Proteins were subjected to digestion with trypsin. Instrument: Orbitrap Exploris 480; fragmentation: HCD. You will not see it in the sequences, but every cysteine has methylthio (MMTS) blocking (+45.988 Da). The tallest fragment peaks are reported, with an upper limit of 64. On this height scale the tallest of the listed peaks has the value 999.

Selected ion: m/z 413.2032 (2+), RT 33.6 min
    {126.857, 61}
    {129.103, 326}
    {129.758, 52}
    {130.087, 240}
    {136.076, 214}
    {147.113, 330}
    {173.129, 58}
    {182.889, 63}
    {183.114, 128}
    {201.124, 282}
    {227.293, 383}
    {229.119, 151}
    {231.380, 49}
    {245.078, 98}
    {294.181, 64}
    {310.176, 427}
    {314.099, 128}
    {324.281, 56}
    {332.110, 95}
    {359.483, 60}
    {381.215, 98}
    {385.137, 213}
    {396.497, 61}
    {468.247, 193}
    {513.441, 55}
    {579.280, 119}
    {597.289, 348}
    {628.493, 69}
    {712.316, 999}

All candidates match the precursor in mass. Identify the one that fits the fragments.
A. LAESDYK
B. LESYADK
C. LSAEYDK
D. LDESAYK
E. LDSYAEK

D; LDESAYK.

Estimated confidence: confident, 99%
Labelled peaks: {"129.103": "y1-H2O", "130.087": "y1-NH3", "136.076": "imm(Y)", "147.113": "y1", "201.124": "a2", "229.119": "b2", "245.078": "int(DE)", "310.176": "y2", "314.099": "int(DES-H2O)", "332.110": "int(DES)", "381.215": "y3", "468.247": "y4", "579.280": "y5-H2O", "597.289": "y5", "712.316": "y6"}